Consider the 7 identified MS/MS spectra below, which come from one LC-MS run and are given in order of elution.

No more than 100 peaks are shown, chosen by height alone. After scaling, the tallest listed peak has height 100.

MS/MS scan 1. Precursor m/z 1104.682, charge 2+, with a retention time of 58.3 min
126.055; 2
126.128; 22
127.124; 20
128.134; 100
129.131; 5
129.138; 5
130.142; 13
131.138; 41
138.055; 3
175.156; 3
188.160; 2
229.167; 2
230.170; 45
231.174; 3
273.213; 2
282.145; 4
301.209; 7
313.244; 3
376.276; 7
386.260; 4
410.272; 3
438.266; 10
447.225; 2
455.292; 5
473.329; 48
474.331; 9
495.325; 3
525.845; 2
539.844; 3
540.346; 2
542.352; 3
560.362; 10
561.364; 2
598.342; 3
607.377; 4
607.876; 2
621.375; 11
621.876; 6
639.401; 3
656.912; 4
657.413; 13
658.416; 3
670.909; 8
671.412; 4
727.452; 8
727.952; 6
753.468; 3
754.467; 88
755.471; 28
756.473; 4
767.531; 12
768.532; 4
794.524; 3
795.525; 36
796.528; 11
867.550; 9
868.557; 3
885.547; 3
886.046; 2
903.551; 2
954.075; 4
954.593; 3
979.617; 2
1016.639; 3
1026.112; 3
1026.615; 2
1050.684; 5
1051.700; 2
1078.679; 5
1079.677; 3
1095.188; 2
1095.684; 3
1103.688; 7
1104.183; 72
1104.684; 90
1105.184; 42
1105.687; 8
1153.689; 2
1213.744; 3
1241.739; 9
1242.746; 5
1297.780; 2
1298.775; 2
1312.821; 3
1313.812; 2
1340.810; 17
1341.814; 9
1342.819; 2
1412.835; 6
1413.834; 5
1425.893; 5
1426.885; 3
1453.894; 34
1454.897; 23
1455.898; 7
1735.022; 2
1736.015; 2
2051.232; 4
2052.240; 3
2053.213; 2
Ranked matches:
- [+229.1629]-AHK[+229.1629]PSVYVLPPSPK[+229.1629] at M+1, very strong, 99%
Share of listed intensity explained: 92%
What each peak is: {"376.276": "y1", "473.329": "y2", "560.362": "y3", "657.413": "y4", "754.467": "y5", "867.550": "y6", "1412.835": "y11", "885.547": "y12 2+", "954.075": "y13 2+", "301.209": "b1", "438.266": "b2", "795.525": "b3", "979.617": "b5", "1078.679": "b6", "1241.739": "b7", "621.375": "b7 2+", "1340.810": "b8", "670.909": "b8 2+", "1453.894": "b9", "727.452": "b9 2+", "1735.022": "b12", "542.352": "y3-H2O", "639.401": "y4-H2O", "1297.780": "y10-H2O", "273.213": "a1", "410.272": "a2", "767.531": "a3", "1050.684": "a6", "1213.744": "a7", "1312.821": "a8", "1425.893": "a9", "1104.183": "precursor 2+", "282.145": "int PPS", "447.225": "int PSVY", "495.325": "int HK[+229.1629]", "230.170": "intact tag", "126.128": "reporter ion", "127.124": "reporter ion", "128.134": "reporter ion", "129.131": "reporter ion", "129.138": "reporter ion", "130.142": "reporter ion", "131.138": "reporter ion", "231.174": "intact tag isotope", "474.331": "y2 isotope", "561.364": "y3 isotope", "621.876": "b7 2+ isotope", "658.416": "y4 isotope", "671.412": "b8 2+ isotope", "727.952": "b9 2+ isotope", "755.471": "y5 isotope", "756.473": "y5 2nd isotope", "768.532": "a3 isotope", "796.528": "b3 isotope", "868.557": "y6 isotope", "886.046": "y12 2+ isotope", "1079.677": "b6 isotope", "1104.684": "precursor 2+ isotope", "1105.184": "precursor 2+ 2nd isotope", "1105.687": "precursor 2+ 3rd isotope", "1242.746": "b7 isotope", "1298.775": "y10-H2O isotope", "1341.814": "b8 isotope", "1342.819": "b8 2nd isotope", "1413.834": "y11 isotope", "1426.885": "a9 isotope", "1454.897": "b9 isotope", "1455.898": "b9 2nd isotope", "1736.015": "b12 isotope"}

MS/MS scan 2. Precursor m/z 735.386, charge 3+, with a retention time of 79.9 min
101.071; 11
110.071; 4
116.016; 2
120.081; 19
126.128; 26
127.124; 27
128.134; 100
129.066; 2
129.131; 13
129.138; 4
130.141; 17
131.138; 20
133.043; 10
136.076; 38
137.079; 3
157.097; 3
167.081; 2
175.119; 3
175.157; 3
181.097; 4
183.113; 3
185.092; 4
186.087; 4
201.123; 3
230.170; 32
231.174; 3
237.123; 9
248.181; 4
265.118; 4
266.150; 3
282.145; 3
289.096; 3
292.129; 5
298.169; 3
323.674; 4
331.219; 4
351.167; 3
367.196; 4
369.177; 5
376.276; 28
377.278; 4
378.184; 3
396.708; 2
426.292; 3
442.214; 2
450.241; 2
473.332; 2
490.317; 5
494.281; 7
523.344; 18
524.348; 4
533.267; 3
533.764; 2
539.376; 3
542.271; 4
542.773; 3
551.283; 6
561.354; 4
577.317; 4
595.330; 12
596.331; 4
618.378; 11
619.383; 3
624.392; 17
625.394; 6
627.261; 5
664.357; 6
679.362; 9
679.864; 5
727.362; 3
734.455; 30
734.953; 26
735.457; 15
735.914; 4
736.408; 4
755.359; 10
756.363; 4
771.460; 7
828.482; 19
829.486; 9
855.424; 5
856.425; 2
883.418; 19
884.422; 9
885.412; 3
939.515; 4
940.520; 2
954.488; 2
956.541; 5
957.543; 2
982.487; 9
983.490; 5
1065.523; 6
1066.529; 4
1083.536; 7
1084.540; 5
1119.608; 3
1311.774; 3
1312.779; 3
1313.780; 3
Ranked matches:
- [+229.1629]-TYTC[+57.0215]QVTYQGFTFK[+229.1629] at M+2, very strong, 99%
Share of listed intensity explained: 72%
What each peak is: {"376.276": "y1", "523.344": "y2", "624.392": "y3", "771.460": "y4", "828.482": "y5", "956.541": "y6", "1119.608": "y7", "331.219": "b1", "494.281": "b2", "595.330": "b3", "755.359": "b4", "883.418": "b5", "982.487": "b6", "1083.536": "b7", "939.515": "y6-NH3", "577.317": "b3-H2O", "1065.523": "b7-H2O", "727.362": "a4", "855.424": "a5", "954.488": "a6", "183.113": "int VT-H2O", "186.087": "int QG", "201.123": "int VT", "237.123": "int YT-CO", "265.118": "int YT", "289.096": "int C[+57.0215]Q", "292.129": "int YQ", "101.071": "immonium Q", "120.081": "immonium F", "133.043": "immonium C(cam)", "136.076": "immonium Y", "230.170": "intact tag", "126.128": "reporter ion", "127.124": "reporter ion", "128.134": "reporter ion", "129.131": "reporter ion", "129.138": "reporter ion", "130.141": "reporter ion", "131.138": "reporter ion", "137.079": "immonium Y isotope", "231.174": "intact tag isotope", "377.278": "y1 isotope", "524.348": "y2 isotope", "596.331": "b3 isotope", "625.394": "y3 isotope", "756.363": "b4 isotope", "829.486": "y5 isotope", "856.425": "a5 isotope", "884.422": "b5 isotope", "940.520": "y6-NH3 isotope", "957.543": "y6 isotope", "983.490": "b6 isotope", "1066.529": "b7-H2O isotope", "1084.540": "b7 isotope"}

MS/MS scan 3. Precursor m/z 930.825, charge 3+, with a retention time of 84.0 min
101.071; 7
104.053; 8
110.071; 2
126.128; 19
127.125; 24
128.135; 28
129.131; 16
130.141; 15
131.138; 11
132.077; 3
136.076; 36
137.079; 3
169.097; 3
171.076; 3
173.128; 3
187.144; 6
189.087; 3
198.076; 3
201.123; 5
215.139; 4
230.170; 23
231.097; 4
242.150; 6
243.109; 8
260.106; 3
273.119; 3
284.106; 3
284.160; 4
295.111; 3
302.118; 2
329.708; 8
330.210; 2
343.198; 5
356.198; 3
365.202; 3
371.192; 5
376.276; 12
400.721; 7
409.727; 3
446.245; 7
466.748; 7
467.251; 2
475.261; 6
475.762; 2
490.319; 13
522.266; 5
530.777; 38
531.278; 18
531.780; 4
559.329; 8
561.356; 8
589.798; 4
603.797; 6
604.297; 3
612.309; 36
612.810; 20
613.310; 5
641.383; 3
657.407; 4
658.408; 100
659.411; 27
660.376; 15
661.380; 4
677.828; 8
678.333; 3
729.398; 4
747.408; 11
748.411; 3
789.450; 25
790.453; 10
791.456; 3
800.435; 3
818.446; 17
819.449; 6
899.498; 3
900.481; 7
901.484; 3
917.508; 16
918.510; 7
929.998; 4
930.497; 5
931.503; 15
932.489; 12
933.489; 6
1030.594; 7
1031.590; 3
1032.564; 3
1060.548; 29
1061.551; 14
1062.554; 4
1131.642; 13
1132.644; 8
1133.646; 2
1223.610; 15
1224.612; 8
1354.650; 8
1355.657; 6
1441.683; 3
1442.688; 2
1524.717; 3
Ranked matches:
- [+229.1629]-TDLTSANQYM[+15.9949]STVTIQMPANK[+229.1629] at M+2, strong, 90%
Share of listed intensity explained: 72%
What each peak is: {"376.276": "y1", "490.319": "y2", "561.356": "y3", "658.408": "y4", "329.708": "y4 2+", "789.450": "y5", "917.508": "y6", "1030.594": "y7", "1131.642": "y8", "446.245": "b2", "559.329": "b3", "660.376": "b4", "747.408": "b5", "818.446": "b6", "932.489": "b7", "1060.548": "b8", "1223.610": "b9", "641.383": "y4-NH3", "900.481": "y6-NH3", "729.398": "b5-H2O", "800.435": "b6-H2O", "790.453": "a6", "169.097": "int PA", "171.076": "int TS-H2O", "173.128": "int TV-CO", "187.144": "int LT-CO", "189.087": "int TS", "201.123": "int TV", "215.139": "int LT", "242.150": "int IQ", "243.109": "int NQ", "260.106": "int QM", "273.119": "int SAN", "343.198": "int TIQ", "101.071": "immonium Q", "104.053": "immonium M", "136.076": "immonium Y", "230.170": "intact tag", "126.128": "reporter ion", "127.125": "reporter ion", "128.135": "reporter ion", "129.131": "reporter ion", "130.141": "reporter ion", "131.138": "reporter ion", "137.079": "immonium Y isotope", "330.210": "y4 2+ isotope", "659.411": "y4 isotope", "661.380": "b4 isotope", "748.411": "b5 isotope", "791.456": "a6 isotope", "819.449": "b6 isotope", "901.484": "y6-NH3 isotope", "918.510": "y6 isotope", "933.489": "b7 isotope", "1031.590": "y7 isotope", "1061.551": "b8 isotope", "1062.554": "b8 2nd isotope", "1132.644": "y8 isotope", "1133.646": "y8 2nd isotope", "1224.612": "b9 isotope"}

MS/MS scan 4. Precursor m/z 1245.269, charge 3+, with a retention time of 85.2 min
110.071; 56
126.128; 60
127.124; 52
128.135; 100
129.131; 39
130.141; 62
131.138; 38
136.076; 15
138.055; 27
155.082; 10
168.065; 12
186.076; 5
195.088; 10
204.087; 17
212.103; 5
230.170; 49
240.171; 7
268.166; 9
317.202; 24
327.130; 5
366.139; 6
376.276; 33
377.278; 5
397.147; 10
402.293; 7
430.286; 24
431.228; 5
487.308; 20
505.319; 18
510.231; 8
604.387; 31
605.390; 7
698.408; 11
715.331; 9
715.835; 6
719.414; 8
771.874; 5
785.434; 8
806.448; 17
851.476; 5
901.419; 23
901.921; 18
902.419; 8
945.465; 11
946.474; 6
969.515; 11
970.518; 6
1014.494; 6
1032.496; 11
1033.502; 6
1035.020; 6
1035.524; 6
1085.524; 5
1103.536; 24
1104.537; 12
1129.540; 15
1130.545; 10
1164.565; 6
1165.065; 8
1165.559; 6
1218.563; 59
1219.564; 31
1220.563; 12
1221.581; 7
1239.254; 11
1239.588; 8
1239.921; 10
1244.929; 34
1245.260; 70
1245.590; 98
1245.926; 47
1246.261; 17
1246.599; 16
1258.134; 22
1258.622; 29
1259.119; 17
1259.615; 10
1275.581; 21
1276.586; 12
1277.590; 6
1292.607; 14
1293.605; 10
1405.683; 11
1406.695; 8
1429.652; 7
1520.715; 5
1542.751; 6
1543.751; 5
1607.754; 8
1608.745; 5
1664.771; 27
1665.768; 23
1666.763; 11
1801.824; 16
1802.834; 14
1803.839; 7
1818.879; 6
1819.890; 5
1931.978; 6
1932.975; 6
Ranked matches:
- [+229.1629]-SLGPNSC[+57.0215]SAN[+0.9840]GPGLYLIHGSDLYC[+57.0215]YSDVEK[+229.1629] at M+1, strong, 90%
Share of listed intensity explained: 89%
What each peak is: {"376.276": "y1", "505.319": "y2", "604.387": "y3", "719.414": "y4", "806.448": "y5", "969.515": "y6", "1129.540": "y7", "1292.607": "y8", "1405.683": "y9", "1520.715": "y10", "1607.754": "y11", "1664.771": "y12", "1801.824": "y13", "901.419": "y13 2+", "1014.494": "y15 2+", "1258.134": "y20 2+", "317.202": "b1", "430.286": "b2", "487.308": "b3", "698.408": "b5", "785.434": "b6", "945.465": "b7", "1032.496": "b8", "1103.536": "b9", "1218.563": "b10", "1275.581": "b11", "1429.652": "b13", "1542.751": "b14", "1818.879": "b16", "1931.978": "b17", "1035.020": "b18 2+", "1164.565": "b21 2+", "1085.524": "b9-H2O", "402.293": "a2", "1239.254": "precursor-NH3 3+", "1244.929": "precursor 3+", "155.082": "int GP", "195.088": "int HG", "212.103": "int PN", "268.166": "int LGP", "327.130": "int N[+0.9840]GPG", "397.147": "int HGSD", "431.228": "int PGLY", "110.071": "immonium H", "136.076": "immonium Y", "230.170": "intact tag", "126.128": "reporter ion", "127.124": "reporter ion", "128.135": "reporter ion", "129.131": "reporter ion", "130.141": "reporter ion", "131.138": "reporter ion", "377.278": "y1 isotope", "605.390": "y3 isotope", "901.921": "y13 2+ isotope", "902.419": "y13 2+ 2nd isotope", "946.474": "b7 isotope", "970.518": "y6 isotope", "1033.502": "b8 isotope", "1035.524": "b18 2+ isotope", "1104.537": "b9 isotope", "1130.545": "y7 isotope", "1165.065": "b21 2+ isotope", "1165.559": "b21 2+ 2nd isotope", "1219.564": "b10 isotope", "1220.563": "b10 2nd isotope", "1239.588": "precursor-NH3 3+ isotope", "1239.921": "precursor-NH3 3+ 2nd isotope", "1245.260": "precursor 3+ isotope", "1245.590": "precursor 3+ 2nd isotope", "1245.926": "precursor 3+ 3rd isotope", "1276.586": "b11 isotope", "1277.590": "b11 2nd isotope", "1293.605": "y8 isotope", "1406.695": "y9 isotope", "1543.751": "b14 isotope", "1608.745": "y11 isotope", "1665.768": "y12 isotope", "1666.763": "y12 2nd isotope", "1802.834": "y13 isotope", "1803.839": "y13 2nd isotope", "1819.890": "b16 isotope", "1932.975": "b17 isotope"}

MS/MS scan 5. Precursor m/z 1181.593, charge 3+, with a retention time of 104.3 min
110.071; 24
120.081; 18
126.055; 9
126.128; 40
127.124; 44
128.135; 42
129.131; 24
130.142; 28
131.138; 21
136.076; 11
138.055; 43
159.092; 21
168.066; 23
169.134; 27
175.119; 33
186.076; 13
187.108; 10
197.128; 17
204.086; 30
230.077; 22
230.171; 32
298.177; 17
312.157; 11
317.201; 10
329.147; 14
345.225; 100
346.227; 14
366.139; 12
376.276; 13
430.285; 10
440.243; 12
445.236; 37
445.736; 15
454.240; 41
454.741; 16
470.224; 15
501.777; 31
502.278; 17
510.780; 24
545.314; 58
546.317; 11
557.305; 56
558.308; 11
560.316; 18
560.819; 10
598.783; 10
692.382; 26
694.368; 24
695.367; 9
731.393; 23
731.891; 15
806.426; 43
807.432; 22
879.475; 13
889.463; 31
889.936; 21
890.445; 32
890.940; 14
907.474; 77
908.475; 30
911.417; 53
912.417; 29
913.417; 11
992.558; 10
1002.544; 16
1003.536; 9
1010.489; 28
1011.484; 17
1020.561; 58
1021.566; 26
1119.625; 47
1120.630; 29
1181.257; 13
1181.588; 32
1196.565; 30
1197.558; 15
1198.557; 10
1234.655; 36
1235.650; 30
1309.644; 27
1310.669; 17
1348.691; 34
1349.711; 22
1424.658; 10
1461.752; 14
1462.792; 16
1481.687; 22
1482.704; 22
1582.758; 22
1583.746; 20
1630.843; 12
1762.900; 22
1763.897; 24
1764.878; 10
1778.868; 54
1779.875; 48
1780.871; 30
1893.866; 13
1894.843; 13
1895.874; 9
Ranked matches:
- [+229.1629]-SLDFNTLVDNISVDPVTGDLWVGC[+57.0215]HPN[+0.9840]GIR at M+2, strong, 90%
Share of listed intensity explained: 75%
What each peak is: {"175.119": "y1", "345.225": "y3", "557.305": "y5", "694.368": "y6", "911.417": "y8", "1010.489": "y9", "1196.565": "y10", "598.783": "y10 2+", "1309.644": "y11", "1424.658": "y12", "1481.687": "y13", "1582.758": "y14", "1778.868": "y16", "889.936": "y16 2+", "1893.866": "y17", "317.201": "b1", "430.285": "b2", "545.314": "b3", "692.382": "b4", "806.426": "b5", "907.474": "b6", "1020.561": "b7", "1119.625": "b8", "1234.655": "b9", "1348.691": "b10", "1461.752": "b11", "1762.900": "b14", "889.463": "b6-H2O", "890.445": "b6-NH3", "1002.544": "b7-H2O", "1630.843": "b13-NH3", "879.475": "a6", "992.558": "a7", "169.134": "int PV-CO", "187.108": "int SV", "197.128": "int PV", "230.077": "int DN", "298.177": "int PVT", "312.157": "int VDP", "329.147": "int VDN", "470.224": "int PVTGD", "110.071": "immonium H", "120.081": "immonium F", "159.092": "immonium W", "230.171": "intact tag", "126.128": "reporter ion", "127.124": "reporter ion", "128.135": "reporter ion", "129.131": "reporter ion", "130.142": "reporter ion", "131.138": "reporter ion", "346.227": "y3 isotope", "546.317": "b3 isotope", "558.308": "y5 isotope", "695.367": "y6 isotope", "807.432": "b5 isotope", "908.475": "b6 isotope", "912.417": "y8 isotope", "913.417": "y8 2nd isotope", "1011.484": "y9 isotope", "1021.566": "b7 isotope", "1120.630": "b8 isotope", "1197.558": "y10 isotope", "1198.557": "y10 2nd isotope", "1235.650": "b9 isotope", "1763.897": "b14 isotope", "1779.875": "y16 isotope", "1780.871": "y16 2nd isotope"}

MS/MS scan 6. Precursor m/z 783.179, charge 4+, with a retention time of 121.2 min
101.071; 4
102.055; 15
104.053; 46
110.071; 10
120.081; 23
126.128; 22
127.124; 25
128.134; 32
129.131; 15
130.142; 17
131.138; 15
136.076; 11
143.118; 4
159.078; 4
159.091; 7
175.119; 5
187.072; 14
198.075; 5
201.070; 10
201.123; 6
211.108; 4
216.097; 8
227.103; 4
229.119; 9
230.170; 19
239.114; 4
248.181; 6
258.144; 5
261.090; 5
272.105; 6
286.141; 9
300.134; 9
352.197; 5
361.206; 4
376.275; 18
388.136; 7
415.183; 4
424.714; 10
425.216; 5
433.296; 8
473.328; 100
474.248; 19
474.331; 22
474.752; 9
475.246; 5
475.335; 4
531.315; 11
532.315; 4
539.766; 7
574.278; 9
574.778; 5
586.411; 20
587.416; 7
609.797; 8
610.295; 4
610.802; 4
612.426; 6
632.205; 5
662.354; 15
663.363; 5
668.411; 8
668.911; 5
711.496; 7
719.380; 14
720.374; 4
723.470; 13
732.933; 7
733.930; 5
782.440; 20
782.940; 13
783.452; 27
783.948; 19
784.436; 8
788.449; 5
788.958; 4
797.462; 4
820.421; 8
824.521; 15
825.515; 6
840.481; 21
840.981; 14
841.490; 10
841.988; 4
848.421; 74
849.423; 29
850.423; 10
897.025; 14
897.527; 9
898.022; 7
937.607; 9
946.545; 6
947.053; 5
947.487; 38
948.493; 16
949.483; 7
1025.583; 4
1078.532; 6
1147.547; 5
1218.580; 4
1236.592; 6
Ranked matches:
- [+229.1629]-GMLMGEVMSAVLSQEGIDILTHLPK[+229.1629] at M+2, very strong, 99%
Share of listed intensity explained: 73%
What each peak is: {"376.275": "y1", "473.328": "y2", "586.411": "y3", "723.470": "y4", "824.521": "y5", "937.607": "y6", "668.411": "y10 2+", "732.933": "y11 2+", "840.481": "y13 2+", "897.025": "y14 2+", "946.545": "y15 2+", "1025.583": "y17 2+", "531.315": "b3", "662.354": "b4", "719.380": "b5", "848.421": "b6", "947.487": "b7", "1078.532": "b8", "1236.592": "b10", "788.449": "y12-NH3 2+", "1147.547": "b9-H2O", "1218.580": "b10-H2O", "820.421": "a6", "159.078": "int SA", "187.072": "int GE", "201.123": "int LS", "211.108": "int EV-H2O", "216.097": "int SQ", "229.119": "int EV", "239.114": "int TH", "258.144": "int SAV", "286.141": "int GEV", "352.197": "int LTH", "415.183": "int EGID", "101.071": "immonium Q", "102.055": "immonium E", "104.053": "immonium M", "110.071": "immonium H", "230.170": "intact tag", "126.128": "reporter ion", "127.124": "reporter ion", "128.134": "reporter ion", "129.131": "reporter ion", "130.142": "reporter ion", "131.138": "reporter ion", "474.331": "y2 isotope", "475.335": "y2 2nd isotope", "532.315": "b3 isotope", "587.416": "y3 isotope", "663.363": "b4 isotope", "668.911": "y10 2+ isotope", "788.958": "y12-NH3 2+ isotope", "840.981": "y13 2+ isotope", "841.490": "y13 2+ 2nd isotope", "841.988": "y13 2+ 3rd isotope", "849.423": "b6 isotope", "850.423": "b6 2nd isotope", "897.527": "y14 2+ isotope", "898.022": "y14 2+ 2nd isotope", "947.053": "y15 2+ isotope", "948.493": "b7 isotope"}

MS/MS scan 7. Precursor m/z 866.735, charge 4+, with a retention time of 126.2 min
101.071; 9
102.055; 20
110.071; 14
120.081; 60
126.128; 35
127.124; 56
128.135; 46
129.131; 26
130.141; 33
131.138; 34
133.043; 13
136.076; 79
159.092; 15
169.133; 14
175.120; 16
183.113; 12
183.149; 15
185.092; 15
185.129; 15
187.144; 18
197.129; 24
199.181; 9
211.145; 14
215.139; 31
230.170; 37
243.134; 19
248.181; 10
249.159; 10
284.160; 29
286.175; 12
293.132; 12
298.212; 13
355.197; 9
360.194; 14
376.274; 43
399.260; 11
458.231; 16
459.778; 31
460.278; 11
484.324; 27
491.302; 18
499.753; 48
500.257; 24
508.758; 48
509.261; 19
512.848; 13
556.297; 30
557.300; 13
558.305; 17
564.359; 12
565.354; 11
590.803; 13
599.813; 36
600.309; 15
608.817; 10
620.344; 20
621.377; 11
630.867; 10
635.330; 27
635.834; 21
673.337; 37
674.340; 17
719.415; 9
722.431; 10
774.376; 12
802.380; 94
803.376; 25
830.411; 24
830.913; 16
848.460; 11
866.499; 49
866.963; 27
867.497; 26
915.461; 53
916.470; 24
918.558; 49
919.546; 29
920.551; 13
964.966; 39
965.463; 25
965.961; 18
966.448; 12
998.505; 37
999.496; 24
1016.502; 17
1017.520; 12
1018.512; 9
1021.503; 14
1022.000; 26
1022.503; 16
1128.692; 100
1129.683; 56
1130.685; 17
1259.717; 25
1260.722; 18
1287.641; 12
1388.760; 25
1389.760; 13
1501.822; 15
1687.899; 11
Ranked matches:
- [+229.1629]-GGVDDELTLSAYITIALLEMPLPVTHPLVR at M+1, strong, 90%
Share of listed intensity explained: 46%
What each peak is: {"175.120": "y1", "484.324": "y4", "621.377": "y5", "722.431": "y6", "918.558": "y8", "459.778": "y8 2+", "1128.692": "y10", "1259.717": "y11", "1388.760": "y12", "558.305": "b4", "673.337": "b5", "802.380": "b6", "915.461": "b7", "1016.502": "b8", "1287.641": "b11", "1501.822": "y27-H2O 2+", "998.505": "b8-H2O", "286.175": "int TIA", "298.212": "int IAL", "399.260": "int ITIA", "102.055": "immonium E", "110.071": "immonium H", "136.076": "immonium Y", "230.170": "intact tag", "126.128": "reporter ion", "127.124": "reporter ion", "128.135": "reporter ion", "129.131": "reporter ion", "130.141": "reporter ion", "131.138": "reporter ion", "460.278": "y8 2+ isotope", "674.340": "b5 isotope", "803.376": "b6 isotope", "916.470": "b7 isotope", "1260.722": "y11 isotope", "1389.760": "y12 isotope"}

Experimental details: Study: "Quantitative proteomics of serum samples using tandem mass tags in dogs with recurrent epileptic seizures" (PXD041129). Species: Canis lupus. Recorded for this sample: material: serum. Proteins were digested with trypsin. Data were collected on Q Exactive.